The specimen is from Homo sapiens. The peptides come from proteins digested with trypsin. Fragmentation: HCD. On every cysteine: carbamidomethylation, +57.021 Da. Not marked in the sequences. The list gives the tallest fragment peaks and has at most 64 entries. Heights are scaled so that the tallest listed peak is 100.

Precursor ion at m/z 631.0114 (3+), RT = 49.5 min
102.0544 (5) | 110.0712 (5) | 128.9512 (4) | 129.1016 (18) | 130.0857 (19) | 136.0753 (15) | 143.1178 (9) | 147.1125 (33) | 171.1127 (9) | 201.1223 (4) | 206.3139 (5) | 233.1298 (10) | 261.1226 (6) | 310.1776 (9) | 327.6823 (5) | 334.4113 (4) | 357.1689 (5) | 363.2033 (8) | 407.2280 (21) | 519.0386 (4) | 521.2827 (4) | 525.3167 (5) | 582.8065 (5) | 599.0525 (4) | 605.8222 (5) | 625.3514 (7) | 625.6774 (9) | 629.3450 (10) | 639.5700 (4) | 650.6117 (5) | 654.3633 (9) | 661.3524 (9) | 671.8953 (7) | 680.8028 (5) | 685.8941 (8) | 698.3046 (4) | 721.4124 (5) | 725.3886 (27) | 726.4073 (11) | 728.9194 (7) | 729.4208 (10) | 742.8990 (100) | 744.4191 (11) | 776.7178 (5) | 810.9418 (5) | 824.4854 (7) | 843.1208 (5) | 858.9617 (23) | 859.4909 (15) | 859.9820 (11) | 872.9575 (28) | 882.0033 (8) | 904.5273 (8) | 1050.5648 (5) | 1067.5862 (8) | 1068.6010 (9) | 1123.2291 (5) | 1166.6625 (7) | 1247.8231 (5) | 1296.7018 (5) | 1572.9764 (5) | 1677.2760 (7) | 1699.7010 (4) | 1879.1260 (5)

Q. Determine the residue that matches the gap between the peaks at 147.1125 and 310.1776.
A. For a gap of 163.0651, the match is tyrosine (Y), with residue mass 163.0633.

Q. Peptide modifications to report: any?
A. Yes, it has acetylation on the N-terminus.

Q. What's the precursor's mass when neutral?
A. Computed: 1890.012 Da. Method: (m/z − 1.00728) × 3.

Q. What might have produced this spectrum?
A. [+42.0106]-RNVIEAVYNRLNPYK
Match probability: 99%

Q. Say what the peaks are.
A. y1 at 147.1125 | y2 at 310.1776 | y3 at 407.2280 | b4 at 525.3167 | b5 at 654.3633 | b5^2 at 327.6823 | b6 at 725.3886 | b6^2 at 363.2033 | b10^2 at 629.3450 | b11^2 at 685.8941 | b12^2 at 742.8990 | b14^2 at 872.9575 | y1-H2O at 129.1016 | y1-NH3 at 130.0857 | int. AV-CO at 143.1178 | int. AV at 171.1127 | int. PY-CO at 233.1298 | int. PY at 261.1226 | imm E at 102.0544 | imm Y at 136.0753